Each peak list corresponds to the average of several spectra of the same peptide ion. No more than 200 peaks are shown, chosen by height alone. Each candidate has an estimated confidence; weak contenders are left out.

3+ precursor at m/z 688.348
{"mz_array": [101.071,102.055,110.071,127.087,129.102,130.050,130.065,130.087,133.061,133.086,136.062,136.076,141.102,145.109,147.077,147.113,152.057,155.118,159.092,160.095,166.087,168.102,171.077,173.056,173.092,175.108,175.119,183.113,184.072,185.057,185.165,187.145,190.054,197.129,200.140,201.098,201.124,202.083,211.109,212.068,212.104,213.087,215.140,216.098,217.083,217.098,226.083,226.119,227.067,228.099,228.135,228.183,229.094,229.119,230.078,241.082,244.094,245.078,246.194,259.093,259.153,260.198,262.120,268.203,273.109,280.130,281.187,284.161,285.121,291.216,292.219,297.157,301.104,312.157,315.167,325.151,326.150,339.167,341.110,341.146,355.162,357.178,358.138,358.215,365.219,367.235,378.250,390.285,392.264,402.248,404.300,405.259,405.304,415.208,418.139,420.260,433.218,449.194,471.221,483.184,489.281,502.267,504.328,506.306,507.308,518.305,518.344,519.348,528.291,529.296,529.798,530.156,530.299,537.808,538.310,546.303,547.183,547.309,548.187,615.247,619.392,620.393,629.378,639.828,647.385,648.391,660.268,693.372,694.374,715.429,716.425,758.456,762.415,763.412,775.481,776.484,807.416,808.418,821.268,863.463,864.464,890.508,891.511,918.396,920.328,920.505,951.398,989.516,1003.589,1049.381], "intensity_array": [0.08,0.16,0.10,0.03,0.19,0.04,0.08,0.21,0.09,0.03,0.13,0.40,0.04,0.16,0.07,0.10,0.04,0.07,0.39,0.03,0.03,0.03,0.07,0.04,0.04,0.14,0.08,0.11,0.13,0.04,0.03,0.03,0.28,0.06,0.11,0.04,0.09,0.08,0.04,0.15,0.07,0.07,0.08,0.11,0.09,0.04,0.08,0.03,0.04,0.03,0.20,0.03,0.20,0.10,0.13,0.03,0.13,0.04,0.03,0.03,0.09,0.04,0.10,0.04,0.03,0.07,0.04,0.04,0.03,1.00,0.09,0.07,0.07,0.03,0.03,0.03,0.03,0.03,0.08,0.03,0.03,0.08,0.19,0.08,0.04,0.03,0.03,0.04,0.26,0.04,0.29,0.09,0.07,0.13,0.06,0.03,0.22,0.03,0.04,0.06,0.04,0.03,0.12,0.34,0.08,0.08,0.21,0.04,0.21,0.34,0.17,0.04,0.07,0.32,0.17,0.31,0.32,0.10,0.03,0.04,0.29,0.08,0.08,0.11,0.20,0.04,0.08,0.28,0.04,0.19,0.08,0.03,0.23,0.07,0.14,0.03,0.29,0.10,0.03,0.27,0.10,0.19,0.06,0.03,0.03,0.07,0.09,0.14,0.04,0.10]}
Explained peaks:
291.216,y1 +K(+144.10)
404.300,y2 +L
518.344,y3 +N
647.385,y4 +E
762.415,y5 +D
863.463,y6 +T
259.153,b1 +(+144.10)-N
433.218,b3 +SS
546.303,b4 +I
693.372,b5 +F
807.416,b6 +N
920.505,b7 +L
629.378,y4-18
415.208,b3-18
528.291,b4-18
989.516,b8-98
518.305,a4
339.167,ENL-18 internal
357.178,ENL internal
102.055,imm. E
145.109,intact tag
292.219,y1 iso1
405.304,y2 iso1
519.348,y3 iso1
547.309,b4 iso1
648.391,y4 iso1
694.374,b5 iso1
763.412,y5 iso1
808.418,b6 iso1
864.464,y6 iso1
Putative IDs:
- (+144.10)-NSSIFNLS(+79.97)LTDENLK(+144.10): secure, 98%
Formula: C81[13C]6H144N21[15N]2O32P; Calculated monoisotopic mass: 2062.0227 Da; Share of listed intensity explained: 32%

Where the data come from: Sample organism: Plasmodium falciparum. Fragmentation method: HCD.